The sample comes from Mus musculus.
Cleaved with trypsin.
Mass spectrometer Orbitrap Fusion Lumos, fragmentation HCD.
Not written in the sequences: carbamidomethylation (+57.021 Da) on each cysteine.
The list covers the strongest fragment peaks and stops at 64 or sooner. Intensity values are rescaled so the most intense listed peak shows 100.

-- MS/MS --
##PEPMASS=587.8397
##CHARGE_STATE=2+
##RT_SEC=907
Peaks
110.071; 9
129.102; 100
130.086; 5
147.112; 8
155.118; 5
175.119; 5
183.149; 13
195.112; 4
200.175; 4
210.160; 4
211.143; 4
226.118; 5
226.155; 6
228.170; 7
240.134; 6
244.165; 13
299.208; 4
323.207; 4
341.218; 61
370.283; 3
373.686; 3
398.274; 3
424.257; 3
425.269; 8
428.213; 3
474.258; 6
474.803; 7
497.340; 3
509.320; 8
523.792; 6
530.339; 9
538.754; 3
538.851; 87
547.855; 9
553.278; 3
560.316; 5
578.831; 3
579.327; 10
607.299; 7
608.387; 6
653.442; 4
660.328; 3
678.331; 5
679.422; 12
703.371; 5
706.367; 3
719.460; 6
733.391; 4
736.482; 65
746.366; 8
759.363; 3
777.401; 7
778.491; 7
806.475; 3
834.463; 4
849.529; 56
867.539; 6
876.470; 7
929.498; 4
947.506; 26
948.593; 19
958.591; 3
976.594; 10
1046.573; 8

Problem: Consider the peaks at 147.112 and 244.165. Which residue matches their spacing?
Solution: The gap equals 97.053 and corresponds to proline (P), which has a residue mass of 97.053.

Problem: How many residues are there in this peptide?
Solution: Its length is 10 residues.

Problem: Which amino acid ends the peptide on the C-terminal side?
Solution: It is lysine (K).

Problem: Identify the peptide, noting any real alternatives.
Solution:
* KVAVVRT[Phospho]PPK | confident, 99%

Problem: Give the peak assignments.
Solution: 129.102 is y1-18, 130.086 is y1-17, 147.112 is y1, 195.112 is int PP, 200.175 is a2, 210.160 is b2-18, 211.143 is b2-17, 226.155 is y2-18, 228.170 is b2, 244.165 is y2, 299.208 is b3, 323.207 is y3-18, 341.218 is y3, 370.283 is a4, 398.274 is b4, 424.257 is y4-98, 425.269 is y8-98(2+), 474.258 is y8(2+), 474.803 is y9-98(2+), 497.340 is b5, 523.792 is y9(2+), 538.851 is precursor-98(2+), 578.831 is precursor-18(2+), 579.327 is precursor-17(2+), 653.442 is b6, 660.328 is y5-18, 678.331 is y5, 679.422 is y6-98, 736.482 is b7-98, 777.401 is y6, 778.491 is y7-98, 834.463 is b7, 849.529 is y8-98, 876.470 is y7, 929.498 is y8-18, 947.506 is y8, 948.593 is y9-98, 1046.573 is y9